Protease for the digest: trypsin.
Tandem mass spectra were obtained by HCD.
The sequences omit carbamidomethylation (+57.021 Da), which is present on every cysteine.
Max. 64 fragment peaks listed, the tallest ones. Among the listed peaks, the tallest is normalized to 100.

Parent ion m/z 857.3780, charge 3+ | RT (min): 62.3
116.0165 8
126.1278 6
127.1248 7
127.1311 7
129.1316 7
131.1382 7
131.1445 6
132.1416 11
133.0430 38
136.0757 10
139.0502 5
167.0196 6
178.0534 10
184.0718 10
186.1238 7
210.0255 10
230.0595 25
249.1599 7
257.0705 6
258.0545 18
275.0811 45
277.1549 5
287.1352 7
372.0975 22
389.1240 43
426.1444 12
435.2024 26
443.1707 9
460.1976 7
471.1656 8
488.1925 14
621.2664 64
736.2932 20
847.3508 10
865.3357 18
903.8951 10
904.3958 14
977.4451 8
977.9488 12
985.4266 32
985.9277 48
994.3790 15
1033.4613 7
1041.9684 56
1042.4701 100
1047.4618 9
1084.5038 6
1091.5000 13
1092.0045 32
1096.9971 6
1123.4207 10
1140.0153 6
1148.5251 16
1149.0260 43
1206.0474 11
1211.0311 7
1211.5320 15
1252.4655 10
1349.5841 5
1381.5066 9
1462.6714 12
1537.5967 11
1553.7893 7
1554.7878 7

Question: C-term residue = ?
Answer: Glutamate, symbol E.

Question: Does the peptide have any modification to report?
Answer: No modification to report.

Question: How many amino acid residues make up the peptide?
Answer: 21 residues in total.

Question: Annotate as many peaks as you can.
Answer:
mz,ion
435.2024,y3 +MRE
621.2664,y5 +GE
736.2932,y6 +D
865.3357,y7 +E
994.3790,y8 +E
1123.4207,y9 +E
1252.4655,y10 +E
1381.5066,y11 +E
1537.5967,y13 +GV
847.3508,y14++ +R
903.8951,y15++ +I
985.4266,y16++ +Y
1041.9684,y17++ +L
1091.5000,y18++ +V
1148.5251,y19++ +N
275.0811,b2 +CN
389.1240,b3 +N
488.1925,b4 +V
287.1352,y2-NH3
1033.4613,y17-NH3++
1140.0153,y19-NH3++
257.0705,b2-H2O
258.0545,b2-NH3
372.0975,b3-NH3
471.1656,b4-NH3
133.0430,a1
460.1976,a4
249.1599,internal LY-CO
277.1549,internal LY
136.0757,imm. Y
904.3958,y15++ isotope
985.9277,y16++ isotope
1042.4701,y17++ isotope
1092.0045,y18++ isotope
1149.0260,y19++ isotope

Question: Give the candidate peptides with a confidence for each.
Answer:
* CNNVLYIRGVEEEEEDGEMRE | firm

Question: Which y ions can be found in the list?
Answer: y3, y5, y6, y7, y8, y9, y10, y11, y13, y14, y15, y16, y17, y18 and y19.

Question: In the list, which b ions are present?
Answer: b2, b3 and b4.